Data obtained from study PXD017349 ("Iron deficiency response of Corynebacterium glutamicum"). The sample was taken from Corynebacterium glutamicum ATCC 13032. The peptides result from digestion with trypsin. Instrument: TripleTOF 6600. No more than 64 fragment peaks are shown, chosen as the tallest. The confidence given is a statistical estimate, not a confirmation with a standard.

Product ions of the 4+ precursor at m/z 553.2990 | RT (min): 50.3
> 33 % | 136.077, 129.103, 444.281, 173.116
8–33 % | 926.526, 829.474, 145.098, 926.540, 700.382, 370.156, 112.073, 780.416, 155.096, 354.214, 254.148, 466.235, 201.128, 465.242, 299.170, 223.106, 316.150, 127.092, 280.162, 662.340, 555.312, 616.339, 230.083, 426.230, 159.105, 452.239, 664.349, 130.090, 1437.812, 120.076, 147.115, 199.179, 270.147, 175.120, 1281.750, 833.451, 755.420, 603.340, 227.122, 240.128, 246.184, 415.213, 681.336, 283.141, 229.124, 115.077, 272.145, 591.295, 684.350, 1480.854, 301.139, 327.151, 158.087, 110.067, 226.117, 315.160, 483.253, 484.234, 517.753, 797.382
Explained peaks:
m/z 129.103: y1-H2O
m/z 136.077: immonium Y
m/z 145.098: a2
m/z 147.115: y1
m/z 226.117: int PGA
m/z 246.184: y2
m/z 254.148: b3-H2O
m/z 354.214: int PGAK
m/z 444.281: y4
m/z 452.239: b9-H2O++
m/z 483.253: int PGAKE
m/z 555.312: y5-H2O
m/z 755.420: y7-NH3
m/z 829.474: y8
m/z 926.526: y9
Possible peptides:
1) ATVTFKDASLSYPGAKEPTVK (0.90)
PTMs: none; Elemental formula: C100H160N24O32; Error: +1.7 ppm; Explained intensity: 38%; Observed mass: 2209.167 Da; Order not shown by the fragments: A1-Y12, G14-E17, P18-T19